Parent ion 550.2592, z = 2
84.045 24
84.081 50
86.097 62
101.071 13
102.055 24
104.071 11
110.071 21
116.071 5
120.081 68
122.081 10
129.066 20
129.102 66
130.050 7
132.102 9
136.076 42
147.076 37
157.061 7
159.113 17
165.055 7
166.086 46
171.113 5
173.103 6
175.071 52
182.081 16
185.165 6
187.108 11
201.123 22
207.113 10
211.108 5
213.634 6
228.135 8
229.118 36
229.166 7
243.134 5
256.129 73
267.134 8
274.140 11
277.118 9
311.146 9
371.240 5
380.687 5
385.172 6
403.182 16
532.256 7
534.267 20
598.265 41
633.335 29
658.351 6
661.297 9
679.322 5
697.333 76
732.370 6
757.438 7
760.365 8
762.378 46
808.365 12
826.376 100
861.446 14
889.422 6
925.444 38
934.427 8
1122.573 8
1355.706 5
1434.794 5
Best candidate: SSVEVRM[Oxidation]EF
P(correct): 0.99
Calculated monoisotopic mass: 1098.5016 Da | Error: +2.1 ppm | Matched intensity: 65% | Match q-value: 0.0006
Ion assignments: 826.376 = y_6, 697.333 = y_5, 256.129 = b_3-H2O, 120.081 = immonium F, 175.071 = b_2, 762.378 = y_6-CH4SO, 166.086 = y_1, 598.265 = y_4, 925.444 = y_7, 147.076 = a_2, 229.118 = VE internal, 633.335 = y_5-CH4SO, 84.045 = immonium E-H2O, 102.055 = immonium E, 201.123 = VE-CO internal, 534.267 = y_4-CH4SO, 159.113 = SV-CO internal, 403.182 = b_4, 861.446 = y_7-CH4SO, 808.365 = y_6-H2O, 187.108 = SV internal, 274.140 = b_3, 277.118 = y_2-H2O, 934.427 = b_8, 532.256 = EVRM[Oxidation] internal, 157.061 = b_2-H2O, 385.172 = b_4-H2O, 658.351 = b_6, 679.322 = y_5-H2O, 211.108 = VE-H2O internal

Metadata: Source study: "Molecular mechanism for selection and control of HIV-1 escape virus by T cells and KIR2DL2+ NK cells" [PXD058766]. The study's record names Homo sapiens and Human immunodeficiency virus 1. Recorded for this sample: strain: CD4.221-C*12:02; material: B lymphoblastoid cells; treatment: HIV-1 NL4-3 PolV472A infection; genotype: virus Pol V472A mutant; time: 3 days post infection; extract: HLA class I peptides (W6/32 immunoprecipitation); fraction: odd fraction pool. Digestion enzyme: none used. Spectra were acquired on Q Exactive HF.